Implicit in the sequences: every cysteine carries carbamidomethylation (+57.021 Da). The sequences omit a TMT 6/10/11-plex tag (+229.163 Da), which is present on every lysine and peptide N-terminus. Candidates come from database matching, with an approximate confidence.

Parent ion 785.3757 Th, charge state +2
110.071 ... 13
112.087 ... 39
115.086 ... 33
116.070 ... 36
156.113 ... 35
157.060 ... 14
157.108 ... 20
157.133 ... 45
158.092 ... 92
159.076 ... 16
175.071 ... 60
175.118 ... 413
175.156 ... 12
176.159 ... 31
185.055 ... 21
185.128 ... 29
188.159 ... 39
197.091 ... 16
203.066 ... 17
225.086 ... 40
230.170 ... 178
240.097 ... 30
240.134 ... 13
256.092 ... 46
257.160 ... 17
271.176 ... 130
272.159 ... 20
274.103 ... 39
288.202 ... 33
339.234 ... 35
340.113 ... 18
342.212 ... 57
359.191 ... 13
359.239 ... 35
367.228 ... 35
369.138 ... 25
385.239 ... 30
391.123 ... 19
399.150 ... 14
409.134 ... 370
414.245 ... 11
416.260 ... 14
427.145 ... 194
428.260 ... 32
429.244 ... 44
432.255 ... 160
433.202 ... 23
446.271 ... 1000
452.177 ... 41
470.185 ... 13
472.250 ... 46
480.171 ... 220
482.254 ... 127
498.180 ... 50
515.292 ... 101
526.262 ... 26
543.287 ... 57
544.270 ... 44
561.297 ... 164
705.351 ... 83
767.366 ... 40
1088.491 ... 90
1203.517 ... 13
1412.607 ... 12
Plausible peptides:
1) HN[+0.9840]GPNDASDGTVR | medium
Measured neutral mass: 1568.737 Da
Labelled peaks: 110.071 imm(H), 112.087 imm(R-NH3), 157.108 y1-H2O, 158.092 y1-NH3, 175.118 y1, 230.170 tag ion, 256.092 int(DAS-H2O), 257.160 y2-NH3, 274.103 int(DAS), 339.234 a1, 367.228 b1, 414.245 y4-H2O, 432.255 y4, 433.202 b6 2+, 482.254 b2, 705.351 y7, 1088.491 y11, 1203.517 y12

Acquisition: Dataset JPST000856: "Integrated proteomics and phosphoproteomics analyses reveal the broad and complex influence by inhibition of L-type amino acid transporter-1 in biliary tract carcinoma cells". The sample originates from Homo sapiens. Experimental condition: strain: KKU-213; material: biliary tract cancer cells; extract: whole proteome. Digestion enzyme: trypsin. Instrument | Q Exactive.